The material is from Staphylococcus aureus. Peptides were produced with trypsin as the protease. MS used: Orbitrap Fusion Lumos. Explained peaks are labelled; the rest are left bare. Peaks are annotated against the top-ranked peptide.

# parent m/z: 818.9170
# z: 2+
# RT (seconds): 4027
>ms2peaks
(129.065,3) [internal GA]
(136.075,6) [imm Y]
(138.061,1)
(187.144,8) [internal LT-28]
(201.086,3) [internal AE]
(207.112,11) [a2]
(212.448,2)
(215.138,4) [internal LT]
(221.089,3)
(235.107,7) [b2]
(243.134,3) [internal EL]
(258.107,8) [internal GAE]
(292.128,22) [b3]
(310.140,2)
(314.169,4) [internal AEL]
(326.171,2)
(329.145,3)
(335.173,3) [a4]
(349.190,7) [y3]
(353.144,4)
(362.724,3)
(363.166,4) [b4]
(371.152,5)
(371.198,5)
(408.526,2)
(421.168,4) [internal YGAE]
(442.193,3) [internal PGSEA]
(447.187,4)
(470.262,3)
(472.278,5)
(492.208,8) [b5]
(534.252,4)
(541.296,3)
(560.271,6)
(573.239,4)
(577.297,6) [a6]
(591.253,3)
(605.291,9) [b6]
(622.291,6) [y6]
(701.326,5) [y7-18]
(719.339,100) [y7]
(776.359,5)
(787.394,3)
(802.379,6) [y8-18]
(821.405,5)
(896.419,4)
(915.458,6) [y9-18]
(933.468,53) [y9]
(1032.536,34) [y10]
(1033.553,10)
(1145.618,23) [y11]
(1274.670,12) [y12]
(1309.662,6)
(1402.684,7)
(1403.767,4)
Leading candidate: AYGAELVLTPGSEAMK - 99%
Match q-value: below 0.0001
Protein: Cysteine synthase (cysK, P63870)
Position in protein: 110-125
Order not shown by the fragments: A1-Y2, L8-T9, G11-E13, A14-K16